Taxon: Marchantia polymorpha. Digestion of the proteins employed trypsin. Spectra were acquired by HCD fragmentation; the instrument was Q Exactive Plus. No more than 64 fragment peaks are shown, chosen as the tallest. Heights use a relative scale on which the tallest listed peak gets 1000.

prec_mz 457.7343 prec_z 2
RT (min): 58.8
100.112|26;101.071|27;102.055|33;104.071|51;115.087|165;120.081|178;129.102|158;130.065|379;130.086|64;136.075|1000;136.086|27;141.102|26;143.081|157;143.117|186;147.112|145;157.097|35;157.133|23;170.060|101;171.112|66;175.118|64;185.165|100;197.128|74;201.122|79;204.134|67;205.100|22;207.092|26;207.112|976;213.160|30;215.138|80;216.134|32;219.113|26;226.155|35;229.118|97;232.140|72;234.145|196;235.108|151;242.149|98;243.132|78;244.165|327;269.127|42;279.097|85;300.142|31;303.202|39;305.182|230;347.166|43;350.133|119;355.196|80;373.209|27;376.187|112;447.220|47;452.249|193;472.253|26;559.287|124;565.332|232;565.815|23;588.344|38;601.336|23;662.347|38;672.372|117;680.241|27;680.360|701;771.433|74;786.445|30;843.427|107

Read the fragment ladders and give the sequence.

The precursor's neutral mass is 913.454 Da, given m/z 457.7343 and charge 2+.

Series: y; read from: C-terminus; start: water plus a proton (19.018):
y1 147.112: +128.094 = K
y2 234.145: +87.033 = S
y3 305.182: +71.037 = A
y4 452.249: +147.067 = F
y5 565.332: +113.083 = L/I
y6 680.360: +115.028 = D
y7 843.427: +163.067 = Y
Taking the last y ion from MH+ leaves 71.03 = A

Start at 1.007 (a proton) and follow the b series from the N-terminus:
b2 235.108: +234.101 = tentatively A + Y, or F + S, or H + P, order unknown
b3 350.133: +115.025 = D

AYDLFASK matches; calculated mass 913.455 Da. Note that the steps do not separate L from I.

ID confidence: 0.99
Labelled peaks: 147.112 y1 +K; 234.145 y2 +S; 305.182 y3 +A; 452.249 y4 +F; 565.332 y5 +L; 680.360 y6 +D; 843.427 y7 +Y; 235.108 b2 +AY; 350.133 b3 +D; 129.102 y1-H2O; 130.086 y1-NH3; 216.134 y2-H2O; 662.347 y6-H2O; 207.112 a2; 201.122 internal DL-CO; 219.113 internal FA; 229.118 internal DL; 279.097 internal YD; 376.187 internal DLF; 447.220 internal DLFA; 120.081 imm. F; 136.075 imm. Y
Likely also present: AAVLWEPK, 2+, precursor 457.26. Ions: 143.081 b2; 242.149 b3; 244.165 y2; 373.209 y3; 559.287 y4; 672.372 y5; 771.433 y6